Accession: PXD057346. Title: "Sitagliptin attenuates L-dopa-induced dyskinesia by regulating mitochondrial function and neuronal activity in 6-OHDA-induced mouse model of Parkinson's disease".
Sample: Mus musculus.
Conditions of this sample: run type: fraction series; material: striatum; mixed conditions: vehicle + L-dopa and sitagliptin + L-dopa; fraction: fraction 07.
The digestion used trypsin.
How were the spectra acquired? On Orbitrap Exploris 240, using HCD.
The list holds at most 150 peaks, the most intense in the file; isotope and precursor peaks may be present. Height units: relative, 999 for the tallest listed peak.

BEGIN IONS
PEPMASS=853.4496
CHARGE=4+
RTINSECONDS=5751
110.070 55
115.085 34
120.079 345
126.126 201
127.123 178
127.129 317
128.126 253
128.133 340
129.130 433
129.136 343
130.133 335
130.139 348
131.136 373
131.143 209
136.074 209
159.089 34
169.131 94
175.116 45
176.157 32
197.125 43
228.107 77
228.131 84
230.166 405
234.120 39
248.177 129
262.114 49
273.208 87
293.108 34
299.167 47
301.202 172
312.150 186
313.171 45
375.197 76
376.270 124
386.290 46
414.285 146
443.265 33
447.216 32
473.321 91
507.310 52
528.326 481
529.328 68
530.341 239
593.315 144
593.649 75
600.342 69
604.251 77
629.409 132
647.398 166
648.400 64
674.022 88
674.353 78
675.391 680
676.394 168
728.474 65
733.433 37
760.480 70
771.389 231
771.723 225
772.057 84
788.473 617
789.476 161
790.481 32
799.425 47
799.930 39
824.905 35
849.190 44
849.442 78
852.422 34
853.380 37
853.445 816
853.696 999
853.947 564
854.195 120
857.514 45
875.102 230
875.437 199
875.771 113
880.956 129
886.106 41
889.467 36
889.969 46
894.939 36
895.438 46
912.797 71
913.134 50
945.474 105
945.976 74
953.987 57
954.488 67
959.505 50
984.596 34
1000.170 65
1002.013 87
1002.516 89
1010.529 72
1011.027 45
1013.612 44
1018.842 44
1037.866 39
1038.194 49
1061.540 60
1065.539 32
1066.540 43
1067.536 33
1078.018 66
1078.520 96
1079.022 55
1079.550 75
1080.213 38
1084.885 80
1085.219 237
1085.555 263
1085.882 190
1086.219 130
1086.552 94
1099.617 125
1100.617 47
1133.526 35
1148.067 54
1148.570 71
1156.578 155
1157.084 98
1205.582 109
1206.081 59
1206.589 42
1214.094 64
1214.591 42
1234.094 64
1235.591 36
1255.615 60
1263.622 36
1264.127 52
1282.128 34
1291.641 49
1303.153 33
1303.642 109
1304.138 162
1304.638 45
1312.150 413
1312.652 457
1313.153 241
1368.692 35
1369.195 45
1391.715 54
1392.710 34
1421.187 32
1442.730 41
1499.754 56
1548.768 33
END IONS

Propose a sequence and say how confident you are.
[+229.1629]-AINFLPVDYEIEYVC[+57.0215]RGEREVVGPK[+229.1629]
ID confidence: almost certain

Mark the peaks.
120.079 imm F; 126.126 tag reporter; 127.123 tag reporter; 127.129 tag reporter; 128.126 tag reporter; 128.133 tag reporter; 129.130 tag reporter; 129.136 tag reporter; 130.133 tag reporter; 130.139 tag reporter; 131.136 tag reporter; 131.143 tag reporter; 136.074 imm Y; 169.131 internal PV-CO; 197.125 internal PV; 228.131 internal IN; 230.166 cleaved tag; 234.120 internal NF-CO; 262.114 internal NF; 273.208 a1+; 293.108 internal YE; 301.202 b1+; 312.150 internal PVD; 375.197 internal INF; 376.270 y1+; 386.290 a2+; 414.285 b2+; 473.321 y2+; 507.310 y7++; 528.326 b3+; 529.328 b3+ 13C; 530.341 y3+; 593.315 y13+++; 593.649 y13+++ 13C; 600.342 y9++; 604.251 internal PVDYE; 629.409 y4+; 647.398 a4+; 648.400 a4+ 13C; 674.022 y15+++; 674.353 y15+++ 13C; 675.391 b4+; 676.394 b4+ 13C; 728.474 y5+; 760.480 a5+; 771.389 y17+++; 771.723 y17+++ 13C; 772.057 y17+++ 13C2; 788.473 b5+; 789.476 b5+ 13C; 790.481 b5+ 13C2; 799.425 y12-NH3++; 799.930 y12-NH3++ 13C; 849.190 p-NH3++++; 849.442 p-NH3++++ 13C; 853.445 p++++; 853.696 p++++ 13C; 853.947 p++++ 13C2; 854.195 p++++ 13C3; 857.514 y6+; 875.102 y20+++; 875.437 y20+++ 13C; 875.771 y20+++ 13C2; 880.956 y13-NH3++; 889.467 y13++; 889.969 y13++ 13C; 912.797 y21+++; 913.134 y21+++ 13C; 945.474 y14-NH3++; 945.976 y14-NH3++ 13C; 953.987 y14++; 954.488 y14++ 13C; 984.596 b7+; 1002.013 y15-NH3++; 1002.516 y15-NH3++ 13C; 1010.529 y15++; 1011.027 y15++ 13C; 1013.612 y7+; 1066.540 y16-NH3++; 1099.617 b8+; 1100.617 b8+ 13C; 1148.067 y17-NH3++; 1148.570 y17-NH3++ 13C; 1156.578 y17++; 1157.084 y17++ 13C; 1205.582 y18-NH3++; 1206.081 y18-NH3++ 13C; 1206.589 y18-NH3++ 13C2; 1214.094 y18++; 1214.591 y18++ 13C; 1263.622 y19++; 1264.127 y19++ 13C; 1303.153 y20-H2O++; 1303.642 y20-NH3++; 1304.138 y20-NH3++ 13C; 1304.638 y20-NH3++ 13C2; 1312.150 y20++; 1312.652 y20++ 13C; 1313.153 y20++ 13C2; 1368.692 y21++; 1369.195 y21++ 13C; 1391.715 b10+; 1392.710 b10+ 13C

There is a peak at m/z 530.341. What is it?
m/z 530.341 is assigned as y3+, that is, the last 3 residues (GPK), charge 1+.

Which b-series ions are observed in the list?
b1, b2, b3, b4, b5, b7, b8 and b10.